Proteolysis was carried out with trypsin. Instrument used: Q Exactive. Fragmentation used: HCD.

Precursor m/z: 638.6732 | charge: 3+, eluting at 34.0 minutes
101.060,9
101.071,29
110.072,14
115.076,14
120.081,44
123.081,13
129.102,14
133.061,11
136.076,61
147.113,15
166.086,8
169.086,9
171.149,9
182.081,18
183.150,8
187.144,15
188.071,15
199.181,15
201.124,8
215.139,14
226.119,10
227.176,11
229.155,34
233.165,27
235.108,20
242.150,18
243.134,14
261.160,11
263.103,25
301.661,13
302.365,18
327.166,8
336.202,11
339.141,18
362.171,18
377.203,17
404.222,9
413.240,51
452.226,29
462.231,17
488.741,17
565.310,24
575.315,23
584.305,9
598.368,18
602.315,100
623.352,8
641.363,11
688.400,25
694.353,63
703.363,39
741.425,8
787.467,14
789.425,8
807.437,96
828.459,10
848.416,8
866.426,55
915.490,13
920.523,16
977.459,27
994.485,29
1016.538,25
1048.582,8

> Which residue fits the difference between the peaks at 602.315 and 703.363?
Gap 101.048: threonine (T), residue mass 101.048.

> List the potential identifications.
SNHLIELIQYTPQTEK (prob. 99%)

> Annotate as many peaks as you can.
147.113 = y1, 377.203 = y3, 602.315 = y5, 301.661 = y5++, 703.363 = y6, 866.426 = y7, 994.485 = y8, 339.141 = b3, 452.226 = b4, 565.310 = b5, 694.353 = b6, 807.437 = b7, 404.222 = b7++, 920.523 = b8, 1048.582 = b9, 129.102 = y1-H2O, 584.305 = y5-H2O, 848.416 = y7-H2O, 977.459 = y8-NH3, 488.741 = y8-H2O++, 789.425 = b7-H2O, 199.181 = internal LI-CO, 215.139 = internal IE-CO, 226.119 = internal PQ, 227.176 = internal LI, 242.150 = internal IQ, 243.134 = internal IE, 327.166 = internal TPQ, 362.171 = internal YTP, 101.071 = Q immonium, 110.072 = H immonium, 136.076 = Y immonium

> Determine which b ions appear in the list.
b3, b4, b5, b6, b7, b8 and b9.

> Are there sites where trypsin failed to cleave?
Zero missed sites.

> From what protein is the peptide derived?
Alpha/beta fold hydrolase (JBJ86_10835, A0AAN5T166), residues 253 to 268 (shared; other genes: 3).

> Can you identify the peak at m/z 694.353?
For m/z 694.353, the assignment is b6: the first 6 residues (SNHLIE), charge 1+.